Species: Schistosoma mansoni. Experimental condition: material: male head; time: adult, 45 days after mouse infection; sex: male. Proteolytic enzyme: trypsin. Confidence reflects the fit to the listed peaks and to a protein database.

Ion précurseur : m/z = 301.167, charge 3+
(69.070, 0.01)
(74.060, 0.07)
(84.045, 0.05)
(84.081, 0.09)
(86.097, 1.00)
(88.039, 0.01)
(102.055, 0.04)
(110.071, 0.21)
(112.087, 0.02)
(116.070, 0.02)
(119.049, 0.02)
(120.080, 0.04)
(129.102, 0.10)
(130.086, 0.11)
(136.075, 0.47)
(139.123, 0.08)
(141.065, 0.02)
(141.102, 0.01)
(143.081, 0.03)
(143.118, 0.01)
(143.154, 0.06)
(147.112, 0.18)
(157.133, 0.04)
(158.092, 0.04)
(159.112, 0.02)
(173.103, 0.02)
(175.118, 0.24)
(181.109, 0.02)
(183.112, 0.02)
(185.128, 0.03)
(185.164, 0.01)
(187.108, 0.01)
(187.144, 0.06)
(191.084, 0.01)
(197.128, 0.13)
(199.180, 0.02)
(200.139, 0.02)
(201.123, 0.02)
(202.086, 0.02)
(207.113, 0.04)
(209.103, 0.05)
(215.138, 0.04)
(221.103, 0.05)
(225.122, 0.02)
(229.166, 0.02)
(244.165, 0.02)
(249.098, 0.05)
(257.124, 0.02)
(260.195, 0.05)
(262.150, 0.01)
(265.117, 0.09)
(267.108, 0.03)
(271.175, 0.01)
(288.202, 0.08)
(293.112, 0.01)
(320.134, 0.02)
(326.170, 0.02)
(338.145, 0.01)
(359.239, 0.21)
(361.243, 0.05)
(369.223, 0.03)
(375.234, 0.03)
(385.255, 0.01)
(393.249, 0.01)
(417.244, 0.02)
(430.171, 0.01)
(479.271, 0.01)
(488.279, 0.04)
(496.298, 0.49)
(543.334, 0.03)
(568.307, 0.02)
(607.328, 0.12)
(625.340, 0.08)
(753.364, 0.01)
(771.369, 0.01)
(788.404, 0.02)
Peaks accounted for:
- 86.10: L/I immonium
- 496.30: y4+
- 136.08: Y immonium
- 175.12: y1+
- 359.24: y3+
- 110.07: H immonium
- 607.33: y5-H2O+
- 265.12: internal YE-CO
- 288.20: y2+
- 625.34: y5+
- 84.05: E-H2O immonium
- 249.10: internal EH-H2O
- 209.10: internal HA
- 157.13: internal AL-CO
- 102.06: E immonium
- 158.09: y1-NH3+
- 267.11: internal EH
- 185.13: internal AL
- 112.09: R-NH3 immonium
- 320.13: internal EHA-H2O
- 181.11: internal HA-CO
- 788.40: y6+
- 271.18: y2-NH3+
- 338.15: internal EHA
- 479.27: y4-NH3+
- 771.37: y6-NH3+
- 430.17: internal YEH
- 293.11: internal YE
Likeliest peptide: LYEHALR
Estimated confidence: firm
Other candidates: none
Modified residues: none
Molecular formula: C41H64N12O11
Calculated monoisotopic mass: 900.4818 Da
Intensity explained: 66%
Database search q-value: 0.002
From protein: Proteasome regulatory subunit-related (G4LX66)
Order taken from the database: none